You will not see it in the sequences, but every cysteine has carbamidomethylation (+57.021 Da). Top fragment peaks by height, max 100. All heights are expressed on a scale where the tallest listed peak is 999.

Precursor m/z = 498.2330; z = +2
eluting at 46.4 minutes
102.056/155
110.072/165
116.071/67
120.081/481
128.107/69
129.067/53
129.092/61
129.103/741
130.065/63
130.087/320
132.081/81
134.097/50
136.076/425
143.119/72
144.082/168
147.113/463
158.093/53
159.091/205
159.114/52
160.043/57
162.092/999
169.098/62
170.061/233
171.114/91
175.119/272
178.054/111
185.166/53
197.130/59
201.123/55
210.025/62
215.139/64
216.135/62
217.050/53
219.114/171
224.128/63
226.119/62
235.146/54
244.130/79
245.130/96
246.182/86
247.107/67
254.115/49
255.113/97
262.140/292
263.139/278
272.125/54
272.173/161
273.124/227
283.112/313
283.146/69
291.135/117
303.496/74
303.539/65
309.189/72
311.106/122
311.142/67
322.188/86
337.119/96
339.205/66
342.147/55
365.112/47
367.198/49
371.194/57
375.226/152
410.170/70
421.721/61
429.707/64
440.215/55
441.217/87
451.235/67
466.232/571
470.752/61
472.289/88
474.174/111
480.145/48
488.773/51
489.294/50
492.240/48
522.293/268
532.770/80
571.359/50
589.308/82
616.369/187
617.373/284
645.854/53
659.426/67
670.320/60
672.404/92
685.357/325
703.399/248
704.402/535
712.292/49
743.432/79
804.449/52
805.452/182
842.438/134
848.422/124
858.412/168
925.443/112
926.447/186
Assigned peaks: {"F immonium": 120.081, "y1-H2O": 129.103, "y1-NH3": 130.087, "Y immonium": 136.076, "y1": 147.113, "y2-H2O": 244.130, "b2-CH4SO": 247.107, "y2": 262.140, "a2": 283.112, "b2": 311.106, "y3": 375.226, "b3-CH4SO": 410.170, "precursor-CH4SO++": 466.232, "b3": 474.174, "y4": 522.293, "y5": 685.357, "y6": 848.422}
Sequences that fit:
#1 M[+15.9949]YYFLDK [0.99]
Modifications: oxidation on M1; Mass error: +4.5 ppm; Bond coverage: 6 of 6; Order taken from the database: none

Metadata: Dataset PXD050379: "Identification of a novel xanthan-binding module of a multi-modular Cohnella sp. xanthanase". Sample source (organism): Cohnella sp. Cleaved with trypsin. Precursors were fragmented using HCD; instrument: Q Exactive HF.